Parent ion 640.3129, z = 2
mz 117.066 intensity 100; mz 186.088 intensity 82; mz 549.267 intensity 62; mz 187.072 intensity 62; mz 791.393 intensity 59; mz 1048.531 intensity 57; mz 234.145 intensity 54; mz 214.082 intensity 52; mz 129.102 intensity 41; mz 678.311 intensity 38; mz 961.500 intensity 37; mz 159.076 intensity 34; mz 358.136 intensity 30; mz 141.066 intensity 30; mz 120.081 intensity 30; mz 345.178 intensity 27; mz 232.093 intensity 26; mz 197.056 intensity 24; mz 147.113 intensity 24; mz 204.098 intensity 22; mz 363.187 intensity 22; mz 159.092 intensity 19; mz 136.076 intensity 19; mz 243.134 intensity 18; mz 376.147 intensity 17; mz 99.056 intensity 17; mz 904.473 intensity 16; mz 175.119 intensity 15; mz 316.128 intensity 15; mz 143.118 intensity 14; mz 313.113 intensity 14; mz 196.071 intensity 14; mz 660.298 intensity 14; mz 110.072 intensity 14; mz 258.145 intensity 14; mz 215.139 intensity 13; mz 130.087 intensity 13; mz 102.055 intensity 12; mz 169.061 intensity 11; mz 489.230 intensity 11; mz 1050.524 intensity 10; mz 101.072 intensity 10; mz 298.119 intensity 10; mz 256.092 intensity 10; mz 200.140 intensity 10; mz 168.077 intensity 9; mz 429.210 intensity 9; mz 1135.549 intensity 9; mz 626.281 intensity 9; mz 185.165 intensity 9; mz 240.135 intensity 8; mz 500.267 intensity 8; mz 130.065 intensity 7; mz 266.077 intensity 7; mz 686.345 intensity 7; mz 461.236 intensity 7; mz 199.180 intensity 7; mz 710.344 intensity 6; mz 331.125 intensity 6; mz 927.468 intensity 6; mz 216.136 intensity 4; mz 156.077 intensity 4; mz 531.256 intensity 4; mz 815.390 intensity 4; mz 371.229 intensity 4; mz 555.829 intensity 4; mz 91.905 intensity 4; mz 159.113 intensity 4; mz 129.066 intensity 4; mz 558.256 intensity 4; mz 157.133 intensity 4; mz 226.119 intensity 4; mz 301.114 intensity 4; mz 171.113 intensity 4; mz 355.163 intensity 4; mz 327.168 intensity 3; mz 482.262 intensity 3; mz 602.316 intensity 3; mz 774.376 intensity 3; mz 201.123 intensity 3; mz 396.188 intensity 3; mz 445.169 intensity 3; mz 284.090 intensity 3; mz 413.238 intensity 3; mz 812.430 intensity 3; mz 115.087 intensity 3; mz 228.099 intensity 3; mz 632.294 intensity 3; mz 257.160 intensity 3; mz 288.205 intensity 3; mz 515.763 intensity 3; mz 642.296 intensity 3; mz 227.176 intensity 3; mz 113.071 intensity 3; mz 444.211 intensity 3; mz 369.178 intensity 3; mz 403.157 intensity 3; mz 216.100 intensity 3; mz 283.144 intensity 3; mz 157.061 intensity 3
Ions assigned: y1+ at 147.113, y2+ at 234.145, y3+ at 363.187, y4+ at 549.267, y5+ at 678.311, y6+ at 791.393, y7+ at 904.473, y8+ at 961.500, y9+ at 1048.531, b2+ at 232.093, b4+ at 376.147, b5+ at 489.230, b6+ at 602.316, y1-H2O+ at 129.102, y1-NH3+ at 130.087, y2-H2O+ at 216.136, y3-H2O+ at 345.178, y4-H2O+ at 531.256, y5-H2O+ at 660.298, y9-H2O++ at 515.763, b2-H2O+ at 214.082, b3-H2O+ at 301.114, b4-H2O+ at 358.136, a1+ at 117.066, a2+ at 204.098, a5+ at 461.236, internal-GL-CO at 143.118, internal-GL at 171.113, internal-LL-CO at 199.180, internal-LE-CO at 215.139, internal-LL at 227.176, internal-SGL-H2O at 240.135, internal-LE at 243.134, internal-SGL at 258.145, internal-EW-H2O at 298.119, internal-EW at 316.128, internal-SGLL at 371.229, internal-GLLE at 413.238, internal-EWE at 445.169, internal-LEWE at 558.256, imm(E) at 102.055, imm(W) at 159.092
Candidate: [+57.0215]-SSSGLLEWESK
Confidence: 0.75
Not ruled out: other, 0.25
Neutral mass: 1278.611 Da

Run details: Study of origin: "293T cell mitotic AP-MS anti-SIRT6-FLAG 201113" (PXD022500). Organism: Homo sapiens. Sample details: strain: HEK293T; material: cells; treatment: paclitaxel (mitotic arrest); time: mitosis; medium: DMEM with 10% fetal bovine serum; extract: anti-FLAG immunoprecipitation, in-gel digest. Enzymatic digestion was performed using trypsin. Acquisition: HCD on Q Exactive HF.